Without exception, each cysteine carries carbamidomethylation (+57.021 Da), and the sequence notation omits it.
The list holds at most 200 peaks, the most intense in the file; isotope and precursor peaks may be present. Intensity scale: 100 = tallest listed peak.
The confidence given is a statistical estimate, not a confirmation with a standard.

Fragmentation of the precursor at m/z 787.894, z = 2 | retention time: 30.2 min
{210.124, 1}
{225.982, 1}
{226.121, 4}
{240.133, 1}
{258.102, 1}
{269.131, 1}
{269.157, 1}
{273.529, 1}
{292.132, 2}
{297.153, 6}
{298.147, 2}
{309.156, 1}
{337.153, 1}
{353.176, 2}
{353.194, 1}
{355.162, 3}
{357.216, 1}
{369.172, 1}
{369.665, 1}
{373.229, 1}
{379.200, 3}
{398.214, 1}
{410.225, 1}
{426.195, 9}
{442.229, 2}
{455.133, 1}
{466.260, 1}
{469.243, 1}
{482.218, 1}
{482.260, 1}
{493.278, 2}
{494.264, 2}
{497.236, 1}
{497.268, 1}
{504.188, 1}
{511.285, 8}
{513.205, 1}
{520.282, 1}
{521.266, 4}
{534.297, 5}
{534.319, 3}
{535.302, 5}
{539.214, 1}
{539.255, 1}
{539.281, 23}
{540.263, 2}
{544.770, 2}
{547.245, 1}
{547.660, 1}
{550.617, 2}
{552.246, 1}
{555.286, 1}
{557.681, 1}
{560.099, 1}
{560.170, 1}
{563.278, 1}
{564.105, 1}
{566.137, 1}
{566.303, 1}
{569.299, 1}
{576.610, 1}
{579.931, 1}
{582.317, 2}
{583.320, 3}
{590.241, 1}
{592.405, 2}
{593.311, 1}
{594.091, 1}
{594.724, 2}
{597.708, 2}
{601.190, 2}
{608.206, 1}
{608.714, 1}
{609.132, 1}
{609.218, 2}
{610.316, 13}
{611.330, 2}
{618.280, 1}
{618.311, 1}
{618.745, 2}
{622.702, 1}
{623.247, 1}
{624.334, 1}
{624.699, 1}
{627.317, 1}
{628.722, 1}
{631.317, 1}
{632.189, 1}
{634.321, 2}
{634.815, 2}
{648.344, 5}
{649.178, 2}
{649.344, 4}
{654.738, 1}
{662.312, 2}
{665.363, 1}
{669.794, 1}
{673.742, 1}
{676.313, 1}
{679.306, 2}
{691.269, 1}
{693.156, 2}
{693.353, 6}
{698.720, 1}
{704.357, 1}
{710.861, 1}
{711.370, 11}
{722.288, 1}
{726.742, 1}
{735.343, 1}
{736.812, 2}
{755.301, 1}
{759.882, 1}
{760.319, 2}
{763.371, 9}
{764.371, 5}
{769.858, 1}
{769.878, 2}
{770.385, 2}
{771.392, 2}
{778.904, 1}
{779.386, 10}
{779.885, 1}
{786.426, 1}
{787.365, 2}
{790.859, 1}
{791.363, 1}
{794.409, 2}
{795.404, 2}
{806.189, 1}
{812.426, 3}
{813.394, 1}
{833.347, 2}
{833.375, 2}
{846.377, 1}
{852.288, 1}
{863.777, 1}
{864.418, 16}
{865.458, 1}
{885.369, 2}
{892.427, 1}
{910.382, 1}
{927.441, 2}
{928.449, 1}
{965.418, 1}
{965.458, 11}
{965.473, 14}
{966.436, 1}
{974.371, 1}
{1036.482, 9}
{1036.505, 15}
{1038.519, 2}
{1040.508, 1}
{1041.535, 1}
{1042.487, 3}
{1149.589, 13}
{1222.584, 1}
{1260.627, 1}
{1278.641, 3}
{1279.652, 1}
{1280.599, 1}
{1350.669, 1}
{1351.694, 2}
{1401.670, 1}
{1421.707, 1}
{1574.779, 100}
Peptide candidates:
#1 GPAAELATTDNPYVR: 98%
Theoretical neutral mass: 1573.7736 Da | Share of listed intensity explained: 60% | Bond coverage: 10 of 14 | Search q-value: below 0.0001 | Source protein: Organic solvent resistance transport system ATP-binding protein (CCNA_03810, A0A0H3CG33) | Neutral mass: 1573.773 Da | Residues whose order the peaks leave open: G1-P2, P12-R15
Peak identities: 226.121 b3, 240.133 int PAA, 297.153 b4, 426.195 b5, 482.260 int PAAEL, 511.285 a6, 521.266 b6-H2O, 534.297 y4, 539.281 b6, 566.303 y10-H2O 2+, 610.316 b7, 631.317 y5-NH3, 648.344 y5, 649.344 y5 isotope, 693.353 b8-H2O, 710.861 y13 2+, 711.370 b8, 763.371 y6, 764.371 y6 isotope, 778.904 parent-H2O 2+, 779.386 parent-NH3 2+, 779.885 parent-NH3 2+ isotope, 794.409 b9-H2O, 812.426 b9, 864.418 y7, 927.441 b10, 928.449 b10 isotope, 965.473 y8, 1036.505 y9, 1149.589 y10, 1260.627 y11-H2O, 1278.641 y11, 1279.652 y11 isotope, 1574.779 parent

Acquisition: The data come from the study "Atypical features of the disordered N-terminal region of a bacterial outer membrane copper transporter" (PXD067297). The analysed material came from Caulobacter vibrioides NA1000. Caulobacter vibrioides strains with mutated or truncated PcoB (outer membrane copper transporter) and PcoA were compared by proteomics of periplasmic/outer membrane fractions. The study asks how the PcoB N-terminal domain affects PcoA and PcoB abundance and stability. Recorded for this sample: strain: NA1000; medium: PYE. The proteins were cleaved with trypsin. Acquired on timsTOF Pro.